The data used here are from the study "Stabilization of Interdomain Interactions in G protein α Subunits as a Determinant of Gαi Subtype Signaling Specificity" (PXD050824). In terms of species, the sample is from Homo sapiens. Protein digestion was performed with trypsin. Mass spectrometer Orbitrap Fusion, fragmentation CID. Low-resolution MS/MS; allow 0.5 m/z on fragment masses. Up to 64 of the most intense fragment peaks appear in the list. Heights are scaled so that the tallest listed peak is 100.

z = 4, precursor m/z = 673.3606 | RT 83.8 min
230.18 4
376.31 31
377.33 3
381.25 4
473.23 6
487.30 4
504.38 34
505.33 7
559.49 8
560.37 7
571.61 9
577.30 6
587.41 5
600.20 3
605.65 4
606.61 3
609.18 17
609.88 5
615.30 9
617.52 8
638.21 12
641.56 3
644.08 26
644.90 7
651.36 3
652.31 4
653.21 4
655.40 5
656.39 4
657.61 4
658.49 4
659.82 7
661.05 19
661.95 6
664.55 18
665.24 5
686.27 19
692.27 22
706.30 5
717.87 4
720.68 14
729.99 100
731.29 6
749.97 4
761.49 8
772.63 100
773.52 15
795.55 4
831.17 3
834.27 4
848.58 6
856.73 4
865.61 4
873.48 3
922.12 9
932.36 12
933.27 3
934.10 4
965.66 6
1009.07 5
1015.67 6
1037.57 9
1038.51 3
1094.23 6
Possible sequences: {"[TMT6plex]-RFTEHNSSPNVSGSLSSGLQK[TMT6plex]": 0.98}
Modified residues: a TMT 6/10/11-plex tag on the N-terminus and a TMT 6/10/11-plex tag on K21; Calculated monoisotopic mass: 2689.4189 Da; Mass error: -2.1 ppm; Bond coverage: 9 of 20; Precursor neutral mass: 2689.413 Da; Order taken from the database: R1-S7, S8-V11, S12-S14
Marked peaks:
m/z 376.31: y1
m/z 377.33: y1 M+1
m/z 487.30: y2-NH3
m/z 504.38: y2
m/z 615.30: b15+++
m/z 617.52: y3
m/z 692.27: b18+++ or b10-NH3++
m/z 729.99: b19+++
m/z 749.97: b11++
m/z 761.49: y5
m/z 772.63: b20+++
m/z 795.55: y14++
m/z 848.58: y6
m/z 865.61: b14++
m/z 922.12: b15++
m/z 965.66: b16++
m/z 1009.07: b17++
m/z 1037.57: b18++
m/z 1094.23: b19++